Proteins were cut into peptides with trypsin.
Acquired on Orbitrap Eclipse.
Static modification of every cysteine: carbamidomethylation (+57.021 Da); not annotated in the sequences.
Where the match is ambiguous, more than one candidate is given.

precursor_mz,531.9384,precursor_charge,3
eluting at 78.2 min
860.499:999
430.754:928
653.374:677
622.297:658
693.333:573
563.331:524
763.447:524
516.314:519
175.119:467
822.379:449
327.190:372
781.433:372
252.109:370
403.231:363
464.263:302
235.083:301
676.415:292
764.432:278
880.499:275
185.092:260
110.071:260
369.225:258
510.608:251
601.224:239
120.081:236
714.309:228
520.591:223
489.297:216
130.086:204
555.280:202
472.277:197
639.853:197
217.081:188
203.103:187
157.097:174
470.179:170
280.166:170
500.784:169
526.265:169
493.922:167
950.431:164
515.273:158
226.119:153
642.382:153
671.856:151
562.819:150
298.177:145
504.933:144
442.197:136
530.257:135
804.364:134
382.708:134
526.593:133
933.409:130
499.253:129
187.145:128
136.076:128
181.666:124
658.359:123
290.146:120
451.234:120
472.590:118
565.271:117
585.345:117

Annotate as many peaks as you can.
- y1 +R, 175.119
- y2 +D, 290.146
- y3 +L, 403.231
- y4 +L, 516.314
- y5 +H, 653.374
- y5^2+, 327.190
- y6 +Q, 781.433
- y7 +V, 880.499
- y9^2+ +ML, 562.819
- y11^2+ +AM[Oxidation], 671.856
- y12^3+ +H, 493.922
- b2 +NH, 252.109
- b4 +AM[Oxidation], 470.179
- b5 +M, 601.224
- b6 +L, 714.309
- y6-NH3^2+, 382.708
- y11-CH4SO^2+, 639.853
- b2-NH3, 235.083
- precursor-CH4SO^3+, 510.608
- precursor-NH3^3+, 526.265
- imm. H, 110.071

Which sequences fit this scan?
NHAM[Oxidation]MLVQHLLDR - 98%
Probable co-eluting peptide: TDAATLAQEAGNFER, charge 3, m/z 531.92; its peaks: b2 217.081, y3 451.234, y4 565.271, y5 622.297, y6 693.333, y7 822.379, y8 950.431